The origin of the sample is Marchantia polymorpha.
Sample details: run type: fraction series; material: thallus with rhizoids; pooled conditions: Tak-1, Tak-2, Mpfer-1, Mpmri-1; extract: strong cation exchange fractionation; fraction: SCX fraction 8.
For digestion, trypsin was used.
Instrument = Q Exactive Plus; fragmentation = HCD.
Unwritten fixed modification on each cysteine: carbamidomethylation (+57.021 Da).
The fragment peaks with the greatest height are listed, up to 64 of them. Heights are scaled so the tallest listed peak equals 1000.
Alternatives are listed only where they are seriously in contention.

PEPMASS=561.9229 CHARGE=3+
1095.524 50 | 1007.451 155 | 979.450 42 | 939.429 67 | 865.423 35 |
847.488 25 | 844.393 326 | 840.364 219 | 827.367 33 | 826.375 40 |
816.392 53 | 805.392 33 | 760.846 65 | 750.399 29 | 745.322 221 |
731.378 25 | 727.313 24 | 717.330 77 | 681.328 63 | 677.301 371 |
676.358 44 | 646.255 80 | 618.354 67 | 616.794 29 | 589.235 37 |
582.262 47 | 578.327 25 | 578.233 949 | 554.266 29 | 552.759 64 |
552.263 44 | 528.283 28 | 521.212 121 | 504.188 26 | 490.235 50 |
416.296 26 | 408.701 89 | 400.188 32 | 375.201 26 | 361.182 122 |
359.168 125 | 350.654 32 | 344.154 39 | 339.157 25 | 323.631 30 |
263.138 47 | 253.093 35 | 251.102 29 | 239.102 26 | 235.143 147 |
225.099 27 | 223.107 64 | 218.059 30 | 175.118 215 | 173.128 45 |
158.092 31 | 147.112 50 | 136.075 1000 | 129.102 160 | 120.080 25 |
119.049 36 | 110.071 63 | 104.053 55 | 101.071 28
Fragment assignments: 175.118 (y(1)), 361.182 (y(3)), 521.212 (y(4)), 578.233 (y(5)), 677.301 (y(6)), 339.157 (y(6)++), 840.364 (y(7)), 939.429 (y(8)), 1095.524 (y(10)), 616.794 (y(11)++), 717.330 (y(13)++), 760.846 (y(14)++), 251.102 (b(2)), 589.235 (b(5)), 646.255 (b(6)), 323.631 (b(6)++), 745.322 (b(7)), 844.393 (b(8)), 1007.451 (b(9)), 158.092 (y(1)-NH3), 344.154 (y(3)-NH3), 504.188 (y(4)-NH3), 727.313 (b(7)-H2O), 826.375 (b(8)-H2O), 827.367 (b(8)-NH3), 223.107 (a(2)), 816.392 (a(8)), 218.059 (int. GC), 225.099 (int. SH), 235.143 (int. VY-CO), 263.138 (int. VY), 110.071 (imm. H), 136.075 (imm. Y)
Sequence: YSNSHGVVYVGCGER
Match probability: 99%
Molecular formula: C71H106N22O24S | Monoisotopic mass: 1682.7471 Da | Error: -0.1 ppm | Share of listed intensity explained: 77% | Backbone bonds with an ion: 12 of 14 | Observed mass: 1682.747 Da